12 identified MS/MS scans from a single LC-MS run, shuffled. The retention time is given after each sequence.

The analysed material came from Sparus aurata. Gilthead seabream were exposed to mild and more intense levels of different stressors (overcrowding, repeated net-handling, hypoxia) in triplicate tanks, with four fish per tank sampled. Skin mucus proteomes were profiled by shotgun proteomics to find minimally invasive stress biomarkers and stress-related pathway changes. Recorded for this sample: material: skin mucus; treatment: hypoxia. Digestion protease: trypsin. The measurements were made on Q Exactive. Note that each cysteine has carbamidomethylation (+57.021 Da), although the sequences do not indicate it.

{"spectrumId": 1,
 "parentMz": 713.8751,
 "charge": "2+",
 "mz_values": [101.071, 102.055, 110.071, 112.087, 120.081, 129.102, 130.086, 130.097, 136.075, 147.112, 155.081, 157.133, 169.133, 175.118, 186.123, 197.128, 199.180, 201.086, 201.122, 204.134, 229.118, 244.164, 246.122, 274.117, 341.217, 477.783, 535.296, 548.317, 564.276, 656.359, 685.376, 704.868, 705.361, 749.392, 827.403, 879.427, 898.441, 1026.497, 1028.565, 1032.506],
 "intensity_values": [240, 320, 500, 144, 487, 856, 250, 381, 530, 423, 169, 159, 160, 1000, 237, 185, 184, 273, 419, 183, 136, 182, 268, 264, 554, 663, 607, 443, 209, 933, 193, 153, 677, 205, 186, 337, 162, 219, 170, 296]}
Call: DIEDRLHPYLR
Reliability: 99%
Marked peaks:
- y1, 175.12
- y4, 548.32
- y5, 685.38
- y7^2, 477.78
- y8^2, 535.30
- y10^2, 656.36
- b2, 229.12
- b7, 879.43
- a2, 201.12
- prec-18^2, 704.87
- prec-17^2, 705.36
- immonium E, 102.06
- immonium H, 110.07
- immonium R-17, 112.09
- immonium Y, 136.08
Recorded at 73.2 min

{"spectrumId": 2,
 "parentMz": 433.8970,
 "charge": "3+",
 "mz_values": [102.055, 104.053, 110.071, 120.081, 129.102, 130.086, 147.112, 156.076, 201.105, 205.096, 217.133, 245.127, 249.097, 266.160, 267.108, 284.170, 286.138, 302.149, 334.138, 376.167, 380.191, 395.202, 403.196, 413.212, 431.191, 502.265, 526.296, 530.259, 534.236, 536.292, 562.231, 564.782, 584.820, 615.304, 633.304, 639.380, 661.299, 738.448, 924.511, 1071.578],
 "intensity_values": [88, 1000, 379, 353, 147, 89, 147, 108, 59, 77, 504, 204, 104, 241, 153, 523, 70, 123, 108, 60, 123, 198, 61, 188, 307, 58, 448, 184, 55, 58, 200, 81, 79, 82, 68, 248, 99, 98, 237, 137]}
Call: MPFGEVLLEHK
Reliability: 99%
Marked peaks:
- y1, 147.11
- y2, 284.17
- y3, 413.21
- y4, 526.30
- y5, 639.38
- y6, 738.45
- y8, 924.51
- y9, 1071.58
- y9^2, 536.29
- y10^2, 584.82
- b3, 376.17
- b5, 562.23
- b6, 661.30
- y1-18, 129.10
- y1-17, 130.09
- y2-18, 266.16
- y3-18, 395.20
- a2, 201.11
- a5, 534.24
- a6, 633.30
- internal FG, 205.10
- internal PF-28, 217.13
- internal PF, 245.13
- internal EH-18, 249.10
- internal EH, 267.11
- internal GEV, 286.14
- internal PFG, 302.15
- internal FGE, 334.14
- internal LEH, 380.19
- internal PFGE, 431.19
- internal PFGEV, 530.26
- immonium E, 102.06
- immonium M, 104.05
- immonium H, 110.07
- immonium F, 120.08
Recorded at 100.3 min

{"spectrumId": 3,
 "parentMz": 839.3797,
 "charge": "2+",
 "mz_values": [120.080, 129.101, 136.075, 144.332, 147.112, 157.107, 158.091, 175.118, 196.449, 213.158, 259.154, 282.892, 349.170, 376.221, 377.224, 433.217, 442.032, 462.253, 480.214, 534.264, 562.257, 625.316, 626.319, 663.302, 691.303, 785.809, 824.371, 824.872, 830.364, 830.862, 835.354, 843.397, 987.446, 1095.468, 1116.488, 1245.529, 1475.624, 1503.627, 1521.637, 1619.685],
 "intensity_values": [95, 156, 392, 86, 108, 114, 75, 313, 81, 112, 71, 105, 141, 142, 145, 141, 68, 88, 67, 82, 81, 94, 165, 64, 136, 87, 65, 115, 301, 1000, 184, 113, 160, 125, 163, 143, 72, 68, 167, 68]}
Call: RFEEEGSPYYSSAR
Reliability: 99%
Marked peaks:
- y1, 175.12
- y7, 843.40
- y9, 987.45
- y10, 1116.49
- y11, 1245.53
- y13, 1521.64
- b3, 433.22
- b4, 562.26
- b5, 691.30
- b7, 835.35
- b9, 1095.47
- b13, 1503.63
- y1-18, 157.11
- y1-17, 158.09
- a4, 534.26
- a5, 663.30
- prec-18^2, 830.36
- prec-17^2, 830.86
- immonium F, 120.08
- immonium Y, 136.08
Recorded at 39.7 min

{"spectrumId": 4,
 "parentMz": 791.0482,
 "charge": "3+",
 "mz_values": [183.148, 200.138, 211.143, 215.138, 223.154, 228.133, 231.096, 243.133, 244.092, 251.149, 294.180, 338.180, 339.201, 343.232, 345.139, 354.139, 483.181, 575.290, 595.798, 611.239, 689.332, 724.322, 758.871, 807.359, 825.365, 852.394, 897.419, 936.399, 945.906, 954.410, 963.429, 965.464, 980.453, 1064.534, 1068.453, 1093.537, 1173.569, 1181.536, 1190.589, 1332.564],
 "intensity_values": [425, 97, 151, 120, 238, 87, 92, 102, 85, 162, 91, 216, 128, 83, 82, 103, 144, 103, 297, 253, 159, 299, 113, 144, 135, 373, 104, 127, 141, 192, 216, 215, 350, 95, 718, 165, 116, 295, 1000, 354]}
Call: SEHEQLTENIPIQYNSGHFK
Reliability: 99%
Marked peaks:
- y2, 294.18
- y5, 575.29
- y6, 689.33
- y7, 852.39
- y8, 980.45
- y9, 1093.54
- y10, 1190.59
- y10^2, 595.80
- b3, 354.14
- b4, 483.18
- b5, 611.24
- b6, 724.32
- b7, 825.37
- b8, 954.41
- b9, 1068.45
- b10, 1181.54
- y8-17, 963.43
- y10-17, 1173.57
- b7-18, 807.36
- b8-18, 936.40
- internal IP-28, 183.15
- internal NI-28, 200.14
- internal IP, 211.14
- internal LT, 215.14
- internal NI, 228.13
- internal TE, 231.10
- internal EN, 244.09
- internal PIQ, 339.20
- internal TEN, 345.14
Recorded at 77.6 min

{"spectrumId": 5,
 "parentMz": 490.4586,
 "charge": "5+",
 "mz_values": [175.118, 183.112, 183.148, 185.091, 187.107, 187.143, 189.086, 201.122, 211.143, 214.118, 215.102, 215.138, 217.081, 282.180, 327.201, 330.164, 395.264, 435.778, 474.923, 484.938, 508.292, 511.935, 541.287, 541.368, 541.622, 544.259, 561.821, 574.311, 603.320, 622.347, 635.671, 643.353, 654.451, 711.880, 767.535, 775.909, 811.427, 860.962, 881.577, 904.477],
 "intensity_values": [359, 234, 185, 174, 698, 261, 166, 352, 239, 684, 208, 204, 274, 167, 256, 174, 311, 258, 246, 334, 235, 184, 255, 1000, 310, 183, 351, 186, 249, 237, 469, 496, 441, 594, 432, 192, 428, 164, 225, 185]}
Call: LTDVDPSVAQHYHDILLEARR
Reliability: 99%
Marked peaks:
- y1, 175.12
- y7^2, 435.78
- y9^2, 561.82
- y10^2, 643.35
- y11^2, 711.88
- y11^3, 474.92
- y12^2, 775.91
- y13^2, 811.43
- y13^3, 541.29
- y14^2, 860.96
- y14^3, 574.31
- y15^2, 904.48
- y15^3, 603.32
- y16^3, 635.67
- b2, 215.14
- b3, 330.16
- b5, 544.26
- a2, 187.14
- internal PS, 185.09
- internal SV, 187.11
- internal TD-28, 189.09
- internal DV, 215.10
- internal TD, 217.08
- y13^3 13C, 541.62
Recorded at 98.3 min

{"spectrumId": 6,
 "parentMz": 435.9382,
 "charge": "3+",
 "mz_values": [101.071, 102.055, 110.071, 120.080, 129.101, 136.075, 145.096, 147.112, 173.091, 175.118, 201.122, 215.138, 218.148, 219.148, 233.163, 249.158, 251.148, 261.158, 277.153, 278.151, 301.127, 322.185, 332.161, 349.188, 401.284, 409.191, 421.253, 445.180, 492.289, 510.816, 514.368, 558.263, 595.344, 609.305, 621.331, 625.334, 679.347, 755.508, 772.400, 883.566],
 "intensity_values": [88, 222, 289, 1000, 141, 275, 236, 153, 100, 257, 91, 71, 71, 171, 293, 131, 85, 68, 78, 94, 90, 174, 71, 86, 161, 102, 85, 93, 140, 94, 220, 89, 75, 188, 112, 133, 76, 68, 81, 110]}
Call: TAIHQQILLLR
Reliability: 99%
Marked peaks:
- y1, 175.12
- y3, 401.28
- y4, 514.37
- y6, 755.51
- y7, 883.57
- y8^2, 510.82
- b2, 173.09
- b6, 679.35
- a2, 145.10
- immonium Q, 101.07
- immonium H, 110.07
Further peaks fit a co-eluting peptide: HYSGLEEAVFR [z=3] - b2 301.13, y2 322.19, y3 421.25, b4 445.18, y4 492.29, b5 558.26, y5 621.33
Recorded at 78.2 min

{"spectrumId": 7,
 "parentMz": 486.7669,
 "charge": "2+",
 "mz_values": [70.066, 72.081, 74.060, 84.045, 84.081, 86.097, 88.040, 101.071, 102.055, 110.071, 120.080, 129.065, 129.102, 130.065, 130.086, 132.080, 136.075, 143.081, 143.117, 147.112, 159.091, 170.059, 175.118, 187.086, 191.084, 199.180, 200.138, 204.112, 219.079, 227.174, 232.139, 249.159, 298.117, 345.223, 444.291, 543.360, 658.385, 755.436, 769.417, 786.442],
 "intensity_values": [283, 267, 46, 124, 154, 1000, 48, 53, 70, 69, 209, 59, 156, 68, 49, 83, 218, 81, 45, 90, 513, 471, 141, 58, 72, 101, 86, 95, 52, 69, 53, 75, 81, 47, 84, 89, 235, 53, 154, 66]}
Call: WQDVVLGR
Reliability: 99%
Marked peaks:
- y1, 175.12
- y2, 232.14
- y3, 345.22
- y4, 444.29
- y5, 543.36
- y6, 658.39
- y7, 786.44
- y7-17, 769.42
- b2-17, 298.12
- immonium V, 72.08
- immonium Q-17, 84.05
- immonium L/I, 86.10
- immonium D, 88.04
- immonium Q, 101.07
- immonium W, 159.09
Recorded at 69.0 min

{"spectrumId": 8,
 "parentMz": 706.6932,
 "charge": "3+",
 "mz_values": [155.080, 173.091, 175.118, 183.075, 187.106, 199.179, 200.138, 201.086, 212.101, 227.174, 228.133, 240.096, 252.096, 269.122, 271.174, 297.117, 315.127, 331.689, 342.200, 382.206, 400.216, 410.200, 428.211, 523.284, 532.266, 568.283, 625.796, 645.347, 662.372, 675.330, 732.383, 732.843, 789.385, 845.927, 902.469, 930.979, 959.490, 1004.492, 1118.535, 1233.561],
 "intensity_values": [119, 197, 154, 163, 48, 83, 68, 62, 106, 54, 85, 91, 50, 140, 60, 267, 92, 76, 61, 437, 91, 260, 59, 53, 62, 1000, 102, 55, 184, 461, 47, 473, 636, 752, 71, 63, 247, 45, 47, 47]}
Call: EAGGILLDVDGGPFDLMSRR
Reliability: 99%
Marked peaks:
- y1, 175.12
- y5, 662.37
- y5^2, 331.69
- y10^2, 568.28
- y11^2, 625.80
- y12^2, 675.33
- y13^2, 732.84
- y14^2, 789.39
- y15^2, 845.93
- y16^2, 902.47
- y17^2, 930.98
- y18^2, 959.49
- b2, 201.09
- b4, 315.13
- b5, 428.21
- y4-17, 532.27
- y5-17, 645.35
- y8-17, 1004.49
- y10-17, 1118.54
- y11-17, 1233.56
- b2-18, 183.08
- b3-18, 240.10
- b4-18, 297.12
- b5-18, 410.20
- b6-18, 523.28
- a2, 173.09
- a5, 400.22
- internal GP, 155.08
- internal IL-28, 199.18
- internal GGP, 212.10
- internal IL, 227.17
- internal GGI, 228.13
- internal LLD, 342.20
Recorded at 142.6 min

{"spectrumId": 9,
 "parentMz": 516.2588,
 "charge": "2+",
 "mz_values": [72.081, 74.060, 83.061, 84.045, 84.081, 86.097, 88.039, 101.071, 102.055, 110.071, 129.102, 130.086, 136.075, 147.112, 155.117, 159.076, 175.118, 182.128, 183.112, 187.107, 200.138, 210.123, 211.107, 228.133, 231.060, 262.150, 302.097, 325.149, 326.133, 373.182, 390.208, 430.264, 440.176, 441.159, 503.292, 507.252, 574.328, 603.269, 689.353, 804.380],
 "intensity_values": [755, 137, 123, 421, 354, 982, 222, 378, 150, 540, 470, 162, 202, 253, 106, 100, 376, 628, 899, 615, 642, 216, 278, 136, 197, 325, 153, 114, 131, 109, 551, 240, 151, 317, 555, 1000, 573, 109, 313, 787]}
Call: QVDDALQSR
Reliability: 99%
Marked peaks:
- y1, 175.12
- y2, 262.15
- y3, 390.21
- y4, 503.29
- y5, 574.33
- y6, 689.35
- y7, 804.38
- b2, 228.13
- y3-17, 373.18
- b2-18, 210.12
- b2-17, 211.11
- b3-18, 325.15
- b3-17, 326.13
- b4-18, 440.18
- b4-17, 441.16
- a1, 101.07
- a2, 200.14
- prec-18^2, 507.25
- internal DD, 231.06
- internal DDA, 302.10
- immonium V, 72.08
- immonium Q-17, 84.05
- immonium L/I, 86.10
- immonium D, 88.04
Recorded at 25.1 min

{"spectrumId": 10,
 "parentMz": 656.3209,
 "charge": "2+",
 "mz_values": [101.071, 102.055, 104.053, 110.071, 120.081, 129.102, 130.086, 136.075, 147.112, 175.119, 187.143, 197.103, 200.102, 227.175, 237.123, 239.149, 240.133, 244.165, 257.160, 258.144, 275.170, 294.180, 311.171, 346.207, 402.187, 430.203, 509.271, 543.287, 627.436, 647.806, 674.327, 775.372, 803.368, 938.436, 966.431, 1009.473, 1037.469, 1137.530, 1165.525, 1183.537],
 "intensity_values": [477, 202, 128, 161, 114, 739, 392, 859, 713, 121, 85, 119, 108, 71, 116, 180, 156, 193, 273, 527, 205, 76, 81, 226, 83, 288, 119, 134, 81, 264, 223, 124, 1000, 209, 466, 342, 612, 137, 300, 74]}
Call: GRTDLMEYAQK
Reliability: 99%
Marked peaks:
- y1, 147.11
- y2, 275.17
- y3, 346.21
- y4, 509.27
- b4, 430.20
- b5, 543.29
- b6, 674.33
- b7, 803.37
- b7^2, 402.19
- b8, 966.43
- b9, 1037.47
- b10, 1165.53
- y1-18, 129.10
- y1-17, 130.09
- y2-18, 257.16
- y2-17, 258.14
- b2-17, 197.10
- a7, 775.37
- a8, 938.44
- a9, 1009.47
- a10, 1137.53
- prec-17^2, 647.81
- internal AQ, 200.10
- immonium Q, 101.07
- immonium E, 102.06
- immonium M, 104.05
- immonium Y, 136.08
Recorded at 42.6 min

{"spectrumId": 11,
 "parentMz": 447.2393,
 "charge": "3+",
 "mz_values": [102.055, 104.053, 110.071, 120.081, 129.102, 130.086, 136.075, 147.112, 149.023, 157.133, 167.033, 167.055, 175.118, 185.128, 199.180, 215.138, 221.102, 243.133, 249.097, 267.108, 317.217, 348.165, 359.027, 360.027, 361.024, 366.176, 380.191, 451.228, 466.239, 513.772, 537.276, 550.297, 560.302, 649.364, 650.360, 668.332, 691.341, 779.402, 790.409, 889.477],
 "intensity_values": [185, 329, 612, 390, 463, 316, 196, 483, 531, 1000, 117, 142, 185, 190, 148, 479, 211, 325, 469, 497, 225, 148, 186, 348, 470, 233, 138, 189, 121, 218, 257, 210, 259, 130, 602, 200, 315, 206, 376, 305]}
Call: AIEHVVMNEGLK
Reliability: 99%
Marked peaks:
- y1, 147.11
- y3, 317.22
- y5, 560.30
- y6, 691.34
- y7, 790.41
- y8, 889.48
- y9^2, 513.77
- b2, 185.13
- b4, 451.23
- b5, 550.30
- b6, 649.36
- y1-18, 129.10
- y1-17, 130.09
- a2, 157.13
- internal IE-28, 215.14
- internal IE, 243.13
- internal EH-18, 249.10
- internal EH, 267.11
- internal EHV-18, 348.17
- internal EHV, 366.18
- internal IEH, 380.19
- immonium E, 102.06
- immonium M, 104.05
- immonium H, 110.07
Recorded at 48.6 min

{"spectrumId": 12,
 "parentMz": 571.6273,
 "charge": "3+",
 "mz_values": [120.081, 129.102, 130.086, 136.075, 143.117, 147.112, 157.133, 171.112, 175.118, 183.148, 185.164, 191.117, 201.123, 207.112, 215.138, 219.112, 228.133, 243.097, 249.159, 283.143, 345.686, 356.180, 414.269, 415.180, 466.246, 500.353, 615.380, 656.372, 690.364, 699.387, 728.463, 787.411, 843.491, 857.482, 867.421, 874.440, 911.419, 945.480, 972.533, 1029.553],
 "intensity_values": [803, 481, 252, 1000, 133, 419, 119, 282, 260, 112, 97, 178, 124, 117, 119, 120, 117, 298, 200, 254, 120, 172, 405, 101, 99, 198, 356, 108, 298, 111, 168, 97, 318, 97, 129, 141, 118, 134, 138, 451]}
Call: [Acetyl]-AELVQGQASMNQPGLK
Reliability: 99%
Marked peaks:
- y1, 147.11
- y4, 414.27
- y6, 656.37
- y7, 787.41
- y8, 874.44
- y9, 945.48
- b2, 243.10
- b3, 356.18
- y1-18, 129.10
- y1-17, 130.09
Recorded at 102.0 min